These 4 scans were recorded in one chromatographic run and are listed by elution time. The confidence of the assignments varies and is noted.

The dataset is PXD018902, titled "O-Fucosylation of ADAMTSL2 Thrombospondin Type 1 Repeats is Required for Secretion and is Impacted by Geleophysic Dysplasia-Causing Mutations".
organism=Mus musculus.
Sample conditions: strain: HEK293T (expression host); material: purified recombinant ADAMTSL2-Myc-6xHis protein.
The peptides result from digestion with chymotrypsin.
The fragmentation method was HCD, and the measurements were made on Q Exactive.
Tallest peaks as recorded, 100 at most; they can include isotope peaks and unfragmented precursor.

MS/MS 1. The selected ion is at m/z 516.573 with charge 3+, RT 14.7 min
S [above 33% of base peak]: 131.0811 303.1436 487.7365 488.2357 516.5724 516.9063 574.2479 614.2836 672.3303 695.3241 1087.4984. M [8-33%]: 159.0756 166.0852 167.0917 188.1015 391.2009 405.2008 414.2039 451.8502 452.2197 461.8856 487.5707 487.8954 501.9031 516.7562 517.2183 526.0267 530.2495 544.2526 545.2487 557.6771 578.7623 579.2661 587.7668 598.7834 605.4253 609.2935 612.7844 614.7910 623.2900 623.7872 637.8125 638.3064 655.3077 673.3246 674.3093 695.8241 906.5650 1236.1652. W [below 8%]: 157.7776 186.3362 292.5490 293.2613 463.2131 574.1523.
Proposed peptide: SADK(cam)DDREISAHF
Match confidence: about even, 50%
Close rivals: SAD(cam)KDDREISAHF [less likely, 25%]
Observed mass: 1546.697 Da
Assigned peaks under the best match: a2 = 131.0811, b2 = 159.0756, y1 = 166.0852, y2 = 303.1436, y8²⁺ = 487.7365, y8²⁺+i = 488.2357, parent³⁺ = 516.5724, parent³⁺+i = 516.9063, b9²⁺ = 544.2526, y9²⁺ = 545.2487, b5 = 574.2479, b10-H2O²⁺ = 578.7623, b10-H2O²⁺+i = 579.2661, b10²⁺ = 587.7668, b11-H2O²⁺ = 614.2836, b11-H2O²⁺+i = 614.7910, b11²⁺ = 623.2900, b11²⁺+i = 623.7872, y10²⁺ = 637.8125, y11²⁺ = 695.3241, y11²⁺+i = 695.8241, b9 = 1087.4984

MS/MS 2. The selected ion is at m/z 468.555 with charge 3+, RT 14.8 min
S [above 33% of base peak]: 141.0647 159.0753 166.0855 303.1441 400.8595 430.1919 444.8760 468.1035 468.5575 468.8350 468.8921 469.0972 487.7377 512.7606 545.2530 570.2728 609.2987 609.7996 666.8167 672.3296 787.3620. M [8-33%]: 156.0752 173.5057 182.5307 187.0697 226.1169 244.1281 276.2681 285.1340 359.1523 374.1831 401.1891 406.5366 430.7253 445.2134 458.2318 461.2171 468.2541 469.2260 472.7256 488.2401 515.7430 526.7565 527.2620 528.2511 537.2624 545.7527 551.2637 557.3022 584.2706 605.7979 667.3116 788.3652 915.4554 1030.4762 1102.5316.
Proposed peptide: ADKDDREISAHF
Match confidence: almost certain, 99%
Modified residues: none | Calculated mass: 1402.6477 Da | Share of listed intensity explained: 51% | Bonds covered: 8 of 11 | Observed mass: 1402.643 Da
Assigned peaks: a2 = 159.0753, y1 = 166.0855, b2 = 187.0697, int. DK = 244.1281, y2-H2O = 285.1340, y2 = 303.1441, y3 = 374.1831, y10³⁺ = 406.5366, b4 = 430.1919, y11³⁺ = 444.8760, y11³⁺+i = 445.2134, y4 = 461.2171, parent³⁺ = 468.5575, parent³⁺+i = 468.8921, parent³⁺+2i = 469.2260, y8²⁺ = 487.7377, y8²⁺+i = 488.2401, b9²⁺ = 515.7430, y9²⁺ = 545.2530, y9²⁺+i = 545.7527, b10²⁺ = 551.2637, y10²⁺ = 609.2987, y10²⁺+i = 609.7996, y11²⁺ = 666.8167, b9 = 1030.4762

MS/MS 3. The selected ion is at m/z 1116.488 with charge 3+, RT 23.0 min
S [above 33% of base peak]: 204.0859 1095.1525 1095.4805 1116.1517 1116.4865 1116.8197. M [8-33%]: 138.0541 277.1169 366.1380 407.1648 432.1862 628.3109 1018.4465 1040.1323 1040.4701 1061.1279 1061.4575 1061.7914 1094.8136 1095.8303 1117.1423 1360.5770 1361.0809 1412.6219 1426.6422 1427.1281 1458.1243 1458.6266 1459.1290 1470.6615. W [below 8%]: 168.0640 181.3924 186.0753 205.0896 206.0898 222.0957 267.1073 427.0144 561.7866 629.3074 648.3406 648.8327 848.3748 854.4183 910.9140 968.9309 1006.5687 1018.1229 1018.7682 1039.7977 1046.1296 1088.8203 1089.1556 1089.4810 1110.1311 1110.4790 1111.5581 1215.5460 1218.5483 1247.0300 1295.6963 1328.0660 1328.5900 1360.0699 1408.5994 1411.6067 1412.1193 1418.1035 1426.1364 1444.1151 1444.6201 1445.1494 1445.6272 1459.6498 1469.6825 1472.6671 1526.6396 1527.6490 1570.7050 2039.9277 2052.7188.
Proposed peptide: AM(ox)C(cam)VRYDGVEVDDSYC(cam)DALTRPEPVHEF selected as M+1
Match confidence: highly likely, 90%
Modified residues: oxidation on M2, carbamidomethylation on C3 and carbamidomethylation on C16 | Calculated mass: 3345.4377 Da | Share of listed intensity explained: 49% | Bonds covered: 9 of 27 | Observed mass: 3346.442 Da (M+1 peak)
Assigned peaks: y2-H2O = 277.1169, y3 = 432.1862, y5 = 628.3109, y11²⁺ = 648.3406, b7-CH4SO = 848.3748, y7 = 854.4183, y15²⁺ = 910.9140, parent-H2O³⁺ = 1110.1311, parent-NH3³⁺ = 1110.4790, y9 = 1111.5581, parent³⁺ = 1116.1517, parent³⁺+i = 1116.4865, parent³⁺+2i = 1116.8197, b21²⁺ = 1247.0300, y11 = 1295.6963, b23²⁺ = 1360.0699, b23²⁺+i = 1360.5770, b23²⁺+2i = 1361.0809, b24²⁺ = 1408.5994, b12 = 1411.6067, b12+i = 1412.6219, y24-H2O²⁺ = 1426.1364, y24-NH3²⁺ = 1426.6422, b25²⁺ = 1458.1243, b25²⁺+i = 1458.6266, b25²⁺+2i = 1459.1290, b13 = 1526.6396, b13+i = 1527.6490, y13 = 1570.7050

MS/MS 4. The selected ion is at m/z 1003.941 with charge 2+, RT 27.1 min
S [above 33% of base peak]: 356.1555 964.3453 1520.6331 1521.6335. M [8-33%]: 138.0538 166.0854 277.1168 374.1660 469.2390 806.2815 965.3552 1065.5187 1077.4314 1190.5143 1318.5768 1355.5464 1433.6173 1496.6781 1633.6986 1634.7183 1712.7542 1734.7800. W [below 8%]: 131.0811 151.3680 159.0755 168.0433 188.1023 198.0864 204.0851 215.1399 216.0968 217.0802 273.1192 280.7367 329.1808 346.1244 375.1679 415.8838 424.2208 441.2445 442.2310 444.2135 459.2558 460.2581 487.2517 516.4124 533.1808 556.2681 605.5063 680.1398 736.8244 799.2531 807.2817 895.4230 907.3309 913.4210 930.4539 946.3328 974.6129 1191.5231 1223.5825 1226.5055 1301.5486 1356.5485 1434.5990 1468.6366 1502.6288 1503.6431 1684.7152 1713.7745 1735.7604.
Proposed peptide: SANTISDQLLGTGSESEEF, carrying a sodium ion in place of a proton (+21.982 Da) at an undetermined site
Match confidence: highly likely, 90%
Observed mass: 2005.867 Da
Assigned peaks: a2 = 131.0811, b2 = 159.0755, y1 = 166.0854, int. NT-CO = 188.1023, int. NT-H2O = 198.0864, int. TI = 215.1399, int. NT = 216.0968, int. SE = 217.0802, b3 = 273.1192, y2-H2O = 277.1168, int. NTI = 329.1808, b4-H2O = 356.1555, b4 = 374.1660, b4+i = 375.1679, a5 = 459.2558, a5+i = 460.2581, b5-H2O = 469.2390, b5 = 487.2517, y4 = 533.1808, b6-H2O = 556.2681, y7 = 806.2815, y7+i = 807.2817, y8 = 907.3309, b9-NH3 = 913.4210, b9 = 930.4539, y9-H2O = 946.3328, y9 = 964.3453, y9+i = 965.3552, y10 = 1077.4314, y11 = 1190.5143, y11+i = 1191.5231, y12-NH3 = 1301.5486, y12 = 1318.5768, y13 = 1433.6173, y14-H2O = 1502.6288, y14-H2O+i = 1503.6431, y14 = 1520.6331, y14+i = 1521.6335, y15 = 1633.6986, b17 = 1712.7542, y16 = 1734.7800